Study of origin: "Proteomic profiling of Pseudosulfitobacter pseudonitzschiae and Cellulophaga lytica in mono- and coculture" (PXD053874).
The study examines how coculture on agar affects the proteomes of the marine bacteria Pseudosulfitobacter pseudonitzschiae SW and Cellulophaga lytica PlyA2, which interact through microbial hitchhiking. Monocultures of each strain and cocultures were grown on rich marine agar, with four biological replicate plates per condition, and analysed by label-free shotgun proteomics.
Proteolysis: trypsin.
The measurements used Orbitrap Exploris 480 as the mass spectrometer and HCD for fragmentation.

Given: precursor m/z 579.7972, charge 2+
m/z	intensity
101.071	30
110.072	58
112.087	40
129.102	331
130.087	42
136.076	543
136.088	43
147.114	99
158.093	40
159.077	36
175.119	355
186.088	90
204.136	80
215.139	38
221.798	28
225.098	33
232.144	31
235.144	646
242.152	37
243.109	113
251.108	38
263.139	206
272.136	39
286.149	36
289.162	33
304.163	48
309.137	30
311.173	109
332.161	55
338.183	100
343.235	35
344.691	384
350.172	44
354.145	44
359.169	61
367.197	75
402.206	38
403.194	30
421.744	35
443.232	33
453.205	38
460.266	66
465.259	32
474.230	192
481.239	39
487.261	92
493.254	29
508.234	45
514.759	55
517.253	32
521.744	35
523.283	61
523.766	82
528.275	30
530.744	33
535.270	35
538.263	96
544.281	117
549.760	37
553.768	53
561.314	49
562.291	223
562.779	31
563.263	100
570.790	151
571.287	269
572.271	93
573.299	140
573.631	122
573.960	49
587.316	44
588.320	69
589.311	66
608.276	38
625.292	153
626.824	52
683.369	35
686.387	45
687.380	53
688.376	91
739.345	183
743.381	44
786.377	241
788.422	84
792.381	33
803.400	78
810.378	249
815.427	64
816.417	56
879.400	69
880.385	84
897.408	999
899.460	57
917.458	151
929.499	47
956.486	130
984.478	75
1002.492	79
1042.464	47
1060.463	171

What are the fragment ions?
y1 +R = 175.119; y2 +E = 304.163; y3 +R = 460.266; y4 +E = 589.311; y5 +V = 688.376; y5++ = 344.691; y6 +D = 803.400; y6++ = 402.206; y8++ +GI = 487.261; y9++ +N = 544.281; b2 +AN = 186.088; b3 +G = 243.109; b9 = 984.478; y2-H2O = 286.149; y3-NH3 = 443.232; y6-NH3 = 786.377; y7-NH3 = 899.460; y8-NH3 = 956.486; y9-H2O++ = 535.270; b3-H2O = 225.098; b4-H2O = 338.183; b5-H2O = 453.205; a2 = 158.093; prec-H2O++ = 570.790; prec-NH3++ = 571.287; imm. R-NH3 = 112.087

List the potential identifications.
* ANGIDVERER	almost certain
Probably co-isolated: VYSANSGNYGK (2+), giving y1 = 147.114; y2 = 204.136; b2 = 263.139; b3 = 350.172; y3 = 367.197; y4 = 481.239; y5 = 538.263; y6 = 625.292; y7 = 739.345; y8 = 810.378; y9 = 897.408